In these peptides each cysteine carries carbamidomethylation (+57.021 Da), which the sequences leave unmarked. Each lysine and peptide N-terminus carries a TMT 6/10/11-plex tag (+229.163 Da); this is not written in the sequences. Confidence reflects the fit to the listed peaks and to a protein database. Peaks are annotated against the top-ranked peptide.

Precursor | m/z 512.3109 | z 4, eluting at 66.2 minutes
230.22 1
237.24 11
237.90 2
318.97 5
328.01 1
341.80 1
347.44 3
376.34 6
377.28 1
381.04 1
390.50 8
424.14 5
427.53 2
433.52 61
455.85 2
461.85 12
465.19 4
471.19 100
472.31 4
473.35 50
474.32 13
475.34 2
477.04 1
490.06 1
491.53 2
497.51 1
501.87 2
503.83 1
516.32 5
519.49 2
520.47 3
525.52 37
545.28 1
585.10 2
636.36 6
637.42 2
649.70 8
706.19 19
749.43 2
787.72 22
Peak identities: 471.19 is b8+++ | 433.52 is b7+++ | 473.35 is y2 | 525.52 is b9+++ | 787.72 is b9++ | 706.19 is b8++ | 474.32 is y2 13C | 237.24 is y2++ | 649.70 is b7++ | 376.34 is y1 | 636.36 is y3 | 318.97 is y3++ | 520.47 is b5++ | 347.44 is b5+++ | 455.85 is y7+++ | 637.42 is y3 13C | 377.28 is y1 13C
Interpretation: LTTHKEELYPK
Confidence in the match: almost certain, 99%
PTMs: only the fixed ones | Elemental formula: C86[13C]12H159N18[15N]3O25 | Calculated monoisotopic mass: 2045.2130 Da | Precursor mass error: +0.7 ppm | Matched intensity: 85% | Bonds covered: 6 of 10 | Measured neutral mass: 2045.214 Da | Order taken from the database: L1-H4

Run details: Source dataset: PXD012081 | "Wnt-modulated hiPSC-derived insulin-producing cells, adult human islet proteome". The sample was sourced from Homo sapiens. Sample details: run type: fraction series; material: hiPSC-derived pancreatic endocrine cells and adult pancreatic islets (mixed in TMT pool); extract: basic pH reversed-phase peptide fraction. Proteolytic enzyme: trypsin. Acquisition details: instrument Orbitrap Fusion, fragmentation CID. MS2 resolution: low (0.5 m/z tolerance).